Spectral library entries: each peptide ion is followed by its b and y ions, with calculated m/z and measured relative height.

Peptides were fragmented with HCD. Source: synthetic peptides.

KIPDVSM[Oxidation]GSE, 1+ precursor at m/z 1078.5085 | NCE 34
837.329 [100] y8
526.181 [23] y5
439.149 [14] y4
553.334 [11] b5
625.250 [7] y6
242.186 [6] b2
640.366 [6] b6
950.414 [5] y9
931.455 [4] b9
787.402 [3] b7
844.423 [2] b8
148.060 [2] y1
740.277 [1] y7

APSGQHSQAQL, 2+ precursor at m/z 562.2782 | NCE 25
496.731 [100] b10++
864.396 [40] b9
441.209 [37] b5
526.760 [25] y10++
432.702 [18] b9++
793.359 [18] b8
260.160 [15] y2
955.459 [14] y9
992.454 [10] b10
397.183 [8] b8++
169.097 [8] b2
578.268 [7] b6
331.198 [5] y3
868.427 [4] y8
665.300 [4] b7
132.102 [4] y1
256.129 [3] b3
683.347 [3] y6
546.288 [2] y5
478.233 [2] y9++
459.256 [1] y4

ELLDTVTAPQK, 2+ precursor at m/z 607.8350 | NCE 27
859.452 [100] y8
372.224 [74] y3
972.536 [73] y9
544.309 [71] y5
243.134 [67] b2
744.425 [52] y7
643.377 [43] y6
443.261 [34] y4
147.113 [9] y1
471.245 [6] b4
572.293 [5] b5
356.218 [5] b3
372.716 [4] y7++
486.772 [4] y9++
275.171 [3] y2
772.409 [3] b7

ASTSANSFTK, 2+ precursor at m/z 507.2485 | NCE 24
754.373 [100] y7
855.421 [73] y8
667.341 [57] y6
428.214 [56] y8++
159.076 [37] b2
596.304 [31] y5
377.690 [11] y7++
471.730 [11] y9++
942.453 [11] y9
248.160 [10] y2
482.261 [9] y4
147.113 [8] y1
395.229 [5] y3
260.124 [3] b3
347.156 [3] b4
334.174 [2] y6++
418.193 [1] b5
532.236 [1] b6
867.384 [1] b9
619.268 [1] b7

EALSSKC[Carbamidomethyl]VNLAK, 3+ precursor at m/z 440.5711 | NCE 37
704.376 [100] y6
147.113 [86] y1
218.150 [72] y2
445.277 [45] y4
544.345 [35] y5
503.771 [30] y9++
416.739 [30] y7++
460.255 [27] y8++
331.234 [26] y3
832.471 [20] y7
201.087 [16] b2
560.313 [8] y10++
919.503 [7] y8
488.235 [6] b5
1006.535 [5] y9
352.692 [4] y6++
616.330 [4] b6

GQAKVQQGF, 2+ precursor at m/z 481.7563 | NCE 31
166.086 [100] y1
186.087 [81] b2
223.108 [61] y2
777.425 [50] y7
257.124 [30] b3
612.346 [29] b6
484.288 [26] b5
706.388 [21] y6
351.166 [14] y3
740.405 [13] b7
479.225 [11] y4
578.293 [8] y5
797.426 [8] b8
385.219 [7] b4
306.677 [7] b6++

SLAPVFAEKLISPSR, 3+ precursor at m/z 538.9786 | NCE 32
672.388 [100] y12++
707.906 [78] y13++
201.123 [59] b2
574.327 [39] y10++
446.236 [28] y4
559.320 [22] y5
623.861 [15] y11++
1147.647 [13] y10
272.160 [11] b3
1000.579 [11] y9
800.499 [11] y7
929.541 [10] y8
359.204 [9] y3
500.793 [6] y9++
1246.715 [3] y11
472.266 [3] b9++
175.119 [3] y1
400.753 [2] y7++
465.274 [2] y8++
764.448 [1] y14++
1056.609 [1] b10
280.164 [1] y5++
336.706 [1] y6++
223.622 [1] y4++

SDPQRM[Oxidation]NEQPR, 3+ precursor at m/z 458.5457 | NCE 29
586.285 [100] y9++
203.066 [25] b2
537.759 [19] y8++
272.172 [10] y2
400.230 [9] y3
473.730 [8] y7++
175.119 [2] y1
643.316 [2] y5

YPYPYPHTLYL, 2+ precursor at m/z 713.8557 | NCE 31
261.123 [100] b2
1003.525 [64] y8
510.235 [57] b8++
743.409 [47] y6
295.165 [33] y2
424.187 [27] b3
459.711 [23] b7++

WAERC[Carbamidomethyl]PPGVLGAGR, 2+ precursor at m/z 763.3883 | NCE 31
823.478 [100] y9
570.309 [58] y11++
983.509 [38] y10
175.119 [33] y1
703.298 [29] b5
543.267 [26] b4
1053.493 [17] b9
726.426 [17] y8
1166.578 [13] b10
1351.658 [11] b13
360.199 [10] y4
473.283 [10] y5
612.303 [9] b11++
634.830 [9] y12++
412.243 [8] y9++
527.250 [7] b9++
1223.599 [6] b11
258.124 [6] b2
387.166 [6] b3
670.349 [5] y13++
477.716 [5] b8++
232.140 [5] y2
954.425 [4] b8
629.373 [3] y7
800.351 [3] b6
647.822 [3] b12++
1294.636 [3] b12